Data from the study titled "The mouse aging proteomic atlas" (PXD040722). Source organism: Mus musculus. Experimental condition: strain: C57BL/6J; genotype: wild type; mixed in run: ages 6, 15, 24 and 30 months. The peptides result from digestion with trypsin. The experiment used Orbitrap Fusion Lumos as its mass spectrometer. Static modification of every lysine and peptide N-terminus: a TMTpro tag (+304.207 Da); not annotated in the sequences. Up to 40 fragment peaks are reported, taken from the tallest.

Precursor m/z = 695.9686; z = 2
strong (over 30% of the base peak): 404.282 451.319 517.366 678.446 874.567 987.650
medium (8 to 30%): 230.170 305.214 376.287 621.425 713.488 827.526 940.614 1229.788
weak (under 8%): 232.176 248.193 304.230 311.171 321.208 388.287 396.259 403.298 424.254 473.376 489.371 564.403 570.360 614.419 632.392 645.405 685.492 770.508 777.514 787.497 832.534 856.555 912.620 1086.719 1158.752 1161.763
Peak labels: tag ion (305.21); internal PVGG (311.17); a1 (376.29); b1 (404.28); internal PVGGI (424.25); y1 (451.32); a2 (489.37); b2 (517.37); y2 (564.40); b3 (614.42); y3 (621.43); y4 (678.45); a4 (685.49); b4 (713.49); b5 (770.51); y5 (777.51); b6 (827.53); y6 (874.57); a7 (912.62); b7 (940.61); y7 (987.65)
Sequence: VLPVGGIK 99%
Mods: only the fixed ones | Calculated mass: 1389.9205 Da | Precursor error: +1.6 ppm | Share of listed intensity explained: 87% | Cleavages seen: 7 of 7 | Observed mass: 1389.923 Da | Order not fixed by the main ion series: none